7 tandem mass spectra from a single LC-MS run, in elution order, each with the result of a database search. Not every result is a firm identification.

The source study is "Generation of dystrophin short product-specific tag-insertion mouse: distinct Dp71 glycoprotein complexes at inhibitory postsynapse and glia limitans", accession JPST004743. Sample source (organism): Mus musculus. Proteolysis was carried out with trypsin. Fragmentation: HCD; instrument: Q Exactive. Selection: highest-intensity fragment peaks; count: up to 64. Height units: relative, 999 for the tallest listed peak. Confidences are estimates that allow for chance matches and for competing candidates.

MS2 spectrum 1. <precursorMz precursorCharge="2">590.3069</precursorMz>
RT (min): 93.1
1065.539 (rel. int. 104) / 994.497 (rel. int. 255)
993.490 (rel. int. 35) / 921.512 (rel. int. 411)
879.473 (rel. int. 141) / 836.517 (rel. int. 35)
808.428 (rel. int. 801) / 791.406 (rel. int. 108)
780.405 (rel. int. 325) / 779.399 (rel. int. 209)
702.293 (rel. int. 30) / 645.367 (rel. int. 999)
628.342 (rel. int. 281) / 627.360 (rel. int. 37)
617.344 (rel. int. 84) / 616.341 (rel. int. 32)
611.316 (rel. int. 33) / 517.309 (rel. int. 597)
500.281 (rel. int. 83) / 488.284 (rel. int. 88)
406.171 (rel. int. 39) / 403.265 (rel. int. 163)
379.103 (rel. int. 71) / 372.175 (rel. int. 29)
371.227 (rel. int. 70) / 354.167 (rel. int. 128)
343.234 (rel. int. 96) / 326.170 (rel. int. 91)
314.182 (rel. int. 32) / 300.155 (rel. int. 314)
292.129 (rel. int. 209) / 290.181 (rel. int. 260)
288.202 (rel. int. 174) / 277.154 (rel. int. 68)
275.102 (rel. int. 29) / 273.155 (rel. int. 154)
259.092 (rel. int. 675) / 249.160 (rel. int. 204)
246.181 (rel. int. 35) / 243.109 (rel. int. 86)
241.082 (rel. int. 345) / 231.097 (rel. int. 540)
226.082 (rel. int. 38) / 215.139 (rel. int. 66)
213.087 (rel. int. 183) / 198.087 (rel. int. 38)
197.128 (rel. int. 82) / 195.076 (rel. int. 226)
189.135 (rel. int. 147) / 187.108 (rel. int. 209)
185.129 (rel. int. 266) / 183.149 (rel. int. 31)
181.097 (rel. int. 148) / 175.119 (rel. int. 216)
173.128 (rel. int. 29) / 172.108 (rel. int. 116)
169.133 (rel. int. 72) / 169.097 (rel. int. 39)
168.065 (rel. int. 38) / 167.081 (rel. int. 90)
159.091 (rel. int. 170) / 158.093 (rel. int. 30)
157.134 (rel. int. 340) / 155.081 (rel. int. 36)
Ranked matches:
1. EELYQNLTR[Methyl], probability 90%
Mods: methylation on R9; Explained intensity: 60%; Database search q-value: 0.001; Observed mass: 1178.599 Da
Fragment matches: y5 = 645.37; y6 = 808.43; b2 = 259.09; y4 = 517.31; a2 = 231.10; y7 = 921.51; b2-H2O = 241.08; y5-NH3 = 628.34; y2 = 290.18; int YQ = 292.13; int LY-CO = 249.16; y3 = 403.27; y2-NH3 = 273.16; y1 = 189.14; b3-H2O = 354.17; y1-NH3 = 172.11; y6-NH3 = 791.41; int QN = 243.11; y4-NH3 = 500.28; int LT-H2O = 197.13; int LY = 277.15; int LT = 215.14; int YQN = 406.17; y5-H2O = 627.36; y5-H2O++ = 314.18; b3 = 372.18

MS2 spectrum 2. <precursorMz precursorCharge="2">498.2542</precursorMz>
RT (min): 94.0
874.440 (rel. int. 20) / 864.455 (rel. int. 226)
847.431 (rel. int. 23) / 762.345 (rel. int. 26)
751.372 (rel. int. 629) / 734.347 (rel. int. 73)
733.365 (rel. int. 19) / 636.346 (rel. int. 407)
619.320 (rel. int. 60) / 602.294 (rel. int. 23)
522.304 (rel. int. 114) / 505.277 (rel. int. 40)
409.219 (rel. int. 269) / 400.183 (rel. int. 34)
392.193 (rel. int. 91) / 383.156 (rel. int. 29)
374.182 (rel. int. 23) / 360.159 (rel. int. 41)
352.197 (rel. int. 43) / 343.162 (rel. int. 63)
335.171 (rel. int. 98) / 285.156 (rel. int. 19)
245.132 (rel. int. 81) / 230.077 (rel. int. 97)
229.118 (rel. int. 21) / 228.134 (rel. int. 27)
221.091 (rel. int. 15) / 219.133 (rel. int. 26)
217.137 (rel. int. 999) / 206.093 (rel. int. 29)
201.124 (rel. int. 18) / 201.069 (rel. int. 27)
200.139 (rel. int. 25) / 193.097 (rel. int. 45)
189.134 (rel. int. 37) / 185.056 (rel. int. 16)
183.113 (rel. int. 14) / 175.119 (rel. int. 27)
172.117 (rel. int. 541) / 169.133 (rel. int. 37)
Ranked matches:
1. MLDNLGYR[Methyl], probability 90%
Mods: methylation on R8; Explained intensity: 81%; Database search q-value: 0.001; Observed mass: 994.494 Da
Fragment matches: a2 = 217.14; y6 = 751.37; y5 = 636.35; y3 = 409.22; y7 = 864.46; y4 = 522.30; y2-NH3 = 335.17; int DN = 230.08; y3-NH3 = 392.19; b2 = 245.13; y6-NH3 = 734.35; int LDN = 343.16; y5-NH3 = 619.32; int GY-CO = 193.10; y2 = 352.20; b3 = 360.16; y4-NH3 = 505.28; y1 = 189.13; int DNLG = 400.18; int NL = 228.13; int NL-CO = 200.14; y7-NH3 = 847.43; int LD = 229.12; int NLG = 285.16; y6-H2O = 733.37; int LD-CO = 201.12; int GY = 221.09

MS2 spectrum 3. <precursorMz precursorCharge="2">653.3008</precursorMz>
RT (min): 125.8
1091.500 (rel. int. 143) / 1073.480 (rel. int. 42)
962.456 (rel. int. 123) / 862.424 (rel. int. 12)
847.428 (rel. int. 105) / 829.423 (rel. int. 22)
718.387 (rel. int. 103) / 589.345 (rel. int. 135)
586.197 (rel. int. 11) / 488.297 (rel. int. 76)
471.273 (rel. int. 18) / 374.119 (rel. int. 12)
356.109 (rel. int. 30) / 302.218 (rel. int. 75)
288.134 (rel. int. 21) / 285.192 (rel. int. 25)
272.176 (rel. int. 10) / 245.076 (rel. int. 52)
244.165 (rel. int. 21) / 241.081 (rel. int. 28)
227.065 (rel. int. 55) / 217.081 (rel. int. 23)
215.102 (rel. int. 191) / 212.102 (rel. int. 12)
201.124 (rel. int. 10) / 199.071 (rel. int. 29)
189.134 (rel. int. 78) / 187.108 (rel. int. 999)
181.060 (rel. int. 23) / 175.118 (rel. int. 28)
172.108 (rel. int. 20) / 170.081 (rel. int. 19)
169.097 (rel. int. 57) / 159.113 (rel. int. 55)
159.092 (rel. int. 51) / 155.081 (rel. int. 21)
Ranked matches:
1. DVEDEETWIR[Methyl], probability 90%
Mods: methylation on R10; Explained intensity: 88%; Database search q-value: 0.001; Observed mass: 1304.587 Da
Fragment matches: a2 = 187.11; b2 = 215.10; y8 = 1091.50; y4 = 589.35; y7 = 962.46; y6 = 847.43; y5 = 718.39; y1 = 189.13; y3 = 488.30; y2 = 302.22; int ED-H2O = 227.07; int ED = 245.08; imm(W) = 159.09; y8-H2O = 1073.48; int EDE-H2O = 356.11; y2-NH3 = 285.19; int ED-CO = 217.08; y6-H2O = 829.42; int TW = 288.13; y1-NH3 = 172.11; y3-NH3 = 471.27; int EDE = 374.12

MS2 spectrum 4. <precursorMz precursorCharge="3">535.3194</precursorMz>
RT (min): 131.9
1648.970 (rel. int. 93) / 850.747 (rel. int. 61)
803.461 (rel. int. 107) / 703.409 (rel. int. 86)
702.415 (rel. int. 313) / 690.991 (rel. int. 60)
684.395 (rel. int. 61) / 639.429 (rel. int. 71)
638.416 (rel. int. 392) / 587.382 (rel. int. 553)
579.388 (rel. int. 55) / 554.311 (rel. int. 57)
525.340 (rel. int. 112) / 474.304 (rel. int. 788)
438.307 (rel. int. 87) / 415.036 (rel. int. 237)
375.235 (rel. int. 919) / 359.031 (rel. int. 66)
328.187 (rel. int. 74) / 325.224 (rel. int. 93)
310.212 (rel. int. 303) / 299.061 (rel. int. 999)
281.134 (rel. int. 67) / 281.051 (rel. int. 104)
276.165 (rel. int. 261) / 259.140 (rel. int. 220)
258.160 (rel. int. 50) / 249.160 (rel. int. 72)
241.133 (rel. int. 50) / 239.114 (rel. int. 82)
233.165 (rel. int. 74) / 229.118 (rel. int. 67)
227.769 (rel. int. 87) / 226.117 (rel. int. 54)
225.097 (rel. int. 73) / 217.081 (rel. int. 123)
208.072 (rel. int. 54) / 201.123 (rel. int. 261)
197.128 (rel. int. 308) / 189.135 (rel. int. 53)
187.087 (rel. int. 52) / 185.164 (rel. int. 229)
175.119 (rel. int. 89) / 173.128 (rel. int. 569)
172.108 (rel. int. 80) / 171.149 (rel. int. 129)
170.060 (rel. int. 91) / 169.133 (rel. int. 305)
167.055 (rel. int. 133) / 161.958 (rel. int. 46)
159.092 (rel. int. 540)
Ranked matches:
1. SLKPVLYTDLVVSR[Methyl], probability 90%
Mods: methylation on R14; Explained intensity: 62%; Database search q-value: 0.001; Observed mass: 1602.936 Da
Fragment matches: y3 = 375.24; y4 = 474.30; a2 = 173.13; y5 = 587.38; b6 = 638.42; y6 = 702.42; int PV = 197.13; int PV-CO = 169.13; int PVL = 310.21; b2 = 201.12; y2 = 276.17; y2-NH3 = 259.14; int TD = 217.08; b5 = 525.34; y7 = 803.46; int KPV = 325.22; int LKPV = 438.31; y1-NH3 = 172.11; int DLV = 328.19; int DL = 229.12; y6-H2O = 684.40; y1 = 189.14; y2-H2O = 258.16

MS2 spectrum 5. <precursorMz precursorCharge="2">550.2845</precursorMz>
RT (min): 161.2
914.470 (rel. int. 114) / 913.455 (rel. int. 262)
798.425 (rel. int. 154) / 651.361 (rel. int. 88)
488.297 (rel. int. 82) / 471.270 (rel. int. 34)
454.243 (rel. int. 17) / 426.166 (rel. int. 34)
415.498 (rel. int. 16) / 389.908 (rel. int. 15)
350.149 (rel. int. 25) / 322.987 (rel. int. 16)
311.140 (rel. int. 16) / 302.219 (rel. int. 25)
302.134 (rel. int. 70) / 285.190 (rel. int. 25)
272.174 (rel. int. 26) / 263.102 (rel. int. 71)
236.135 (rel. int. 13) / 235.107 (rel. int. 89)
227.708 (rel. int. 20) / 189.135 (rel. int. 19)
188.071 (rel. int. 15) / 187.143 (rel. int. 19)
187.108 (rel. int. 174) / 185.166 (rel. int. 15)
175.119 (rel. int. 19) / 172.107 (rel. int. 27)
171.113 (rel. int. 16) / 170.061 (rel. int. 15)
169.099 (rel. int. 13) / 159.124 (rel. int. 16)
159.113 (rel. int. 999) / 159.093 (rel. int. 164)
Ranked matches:
1. SVDFYWLR[Methyl], probability 90%
Mods: methylation on R8; Explained intensity: 87%; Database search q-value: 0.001; Observed mass: 1098.554 Da
Fragment matches: a2 = 159.11; y6 = 913.46; b2 = 187.11; imm(W) = 159.09; y5 = 798.43; int DF-CO = 235.11; y4 = 651.36; y3 = 488.30; int DF = 263.10; b3 = 302.13; int DFY = 426.17; y3-NH3 = 471.27; y1-NH3 = 172.11; int YW = 350.15; y2-NH3 = 285.19; y2 = 302.22; y1 = 189.14; int FY = 311.14; b2-H2O = 169.10

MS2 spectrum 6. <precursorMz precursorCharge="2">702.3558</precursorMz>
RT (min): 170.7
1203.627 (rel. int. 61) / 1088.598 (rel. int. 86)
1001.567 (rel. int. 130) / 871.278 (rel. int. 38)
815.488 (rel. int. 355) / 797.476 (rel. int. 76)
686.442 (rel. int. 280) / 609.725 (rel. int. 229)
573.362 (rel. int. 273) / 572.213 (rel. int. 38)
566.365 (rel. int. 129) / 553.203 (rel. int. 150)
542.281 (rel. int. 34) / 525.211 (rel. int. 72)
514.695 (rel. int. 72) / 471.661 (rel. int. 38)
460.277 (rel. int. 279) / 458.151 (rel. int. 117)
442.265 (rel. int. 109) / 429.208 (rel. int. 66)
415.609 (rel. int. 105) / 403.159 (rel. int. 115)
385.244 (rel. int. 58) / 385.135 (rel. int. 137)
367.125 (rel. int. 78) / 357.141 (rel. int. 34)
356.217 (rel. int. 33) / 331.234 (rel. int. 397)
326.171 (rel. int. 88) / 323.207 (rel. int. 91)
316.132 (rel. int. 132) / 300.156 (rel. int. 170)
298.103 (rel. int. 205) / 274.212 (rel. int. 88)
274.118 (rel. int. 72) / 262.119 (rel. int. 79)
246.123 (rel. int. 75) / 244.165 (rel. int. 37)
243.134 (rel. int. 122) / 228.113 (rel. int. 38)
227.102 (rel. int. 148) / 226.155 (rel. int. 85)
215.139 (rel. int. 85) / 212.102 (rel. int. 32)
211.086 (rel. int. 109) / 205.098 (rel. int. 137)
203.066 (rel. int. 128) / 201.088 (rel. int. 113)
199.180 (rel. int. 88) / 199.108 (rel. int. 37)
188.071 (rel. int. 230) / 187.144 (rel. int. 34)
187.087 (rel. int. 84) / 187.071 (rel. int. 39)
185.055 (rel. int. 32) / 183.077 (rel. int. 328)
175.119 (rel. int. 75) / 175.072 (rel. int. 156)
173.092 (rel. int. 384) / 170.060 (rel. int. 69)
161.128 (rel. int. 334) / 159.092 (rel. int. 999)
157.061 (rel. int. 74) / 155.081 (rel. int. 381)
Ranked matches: no peptide assigned
Observed mass: 1402.697 Da

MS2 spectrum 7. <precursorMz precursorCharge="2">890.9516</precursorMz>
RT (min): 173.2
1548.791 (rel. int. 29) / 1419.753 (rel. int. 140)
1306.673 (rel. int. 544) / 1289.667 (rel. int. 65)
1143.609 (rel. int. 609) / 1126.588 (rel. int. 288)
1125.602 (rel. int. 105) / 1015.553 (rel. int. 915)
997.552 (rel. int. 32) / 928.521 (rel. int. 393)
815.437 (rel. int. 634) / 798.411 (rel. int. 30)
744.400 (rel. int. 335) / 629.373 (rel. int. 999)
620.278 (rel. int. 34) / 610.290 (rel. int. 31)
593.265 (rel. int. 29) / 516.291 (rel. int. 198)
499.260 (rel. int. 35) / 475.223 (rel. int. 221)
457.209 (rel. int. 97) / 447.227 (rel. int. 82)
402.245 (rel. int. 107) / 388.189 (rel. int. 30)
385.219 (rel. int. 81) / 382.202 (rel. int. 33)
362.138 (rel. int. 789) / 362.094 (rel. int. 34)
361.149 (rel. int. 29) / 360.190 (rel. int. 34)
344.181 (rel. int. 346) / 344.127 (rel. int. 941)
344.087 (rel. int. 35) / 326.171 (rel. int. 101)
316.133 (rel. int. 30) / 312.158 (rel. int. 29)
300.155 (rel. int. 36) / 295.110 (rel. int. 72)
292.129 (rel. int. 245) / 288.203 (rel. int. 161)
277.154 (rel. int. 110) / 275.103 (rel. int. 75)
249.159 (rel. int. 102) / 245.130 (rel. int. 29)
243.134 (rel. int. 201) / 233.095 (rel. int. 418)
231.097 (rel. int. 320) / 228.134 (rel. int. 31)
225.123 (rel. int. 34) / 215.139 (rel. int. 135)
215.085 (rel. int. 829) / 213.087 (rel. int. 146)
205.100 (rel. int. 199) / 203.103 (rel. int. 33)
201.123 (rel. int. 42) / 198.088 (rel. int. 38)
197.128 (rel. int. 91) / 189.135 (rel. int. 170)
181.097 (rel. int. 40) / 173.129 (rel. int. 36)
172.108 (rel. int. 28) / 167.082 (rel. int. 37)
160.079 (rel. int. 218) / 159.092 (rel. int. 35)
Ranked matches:
1. MTELYQSLADLNNVR[Methyl], probability 90%
Mods: methylation on R15; Explained intensity: 92%; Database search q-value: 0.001; Observed mass: 1779.889 Da
Fragment matches: y5 = 629.37; b3-H2O = 344.13; y9 = 1015.55; b2-H2O = 215.09; b3 = 362.14; y7 = 815.44; y10 = 1143.61; y11 = 1306.67; b2 = 233.10; y8 = 928.52; int TEL = 344.18; y6 = 744.40; int TE = 231.10; y10-NH3 = 1126.59; int YQ = 292.13; b4 = 475.22; int EL = 243.13; a2 = 205.10; y4 = 516.29; y1 = 189.14; y2 = 288.20; int TE-H2O = 213.09; y12 = 1419.75; int EL-CO = 215.14; int LY = 277.15; y3 = 402.25; y10-H2O = 1125.60; int LY-CO = 249.16; int TEL-H2O = 326.17; b4-H2O = 457.21; a4 = 447.23; y3-NH3 = 385.22; int SL = 201.12; int SL-CO = 173.13; int LAD = 300.16; y4-NH3 = 499.26; int EL-H2O = 225.12; b5-H2O = 620.28; int TE-CO = 203.10; int LN = 228.13; y7-NH3 = 798.41; y13 = 1548.79; y1-NH3 = 172.11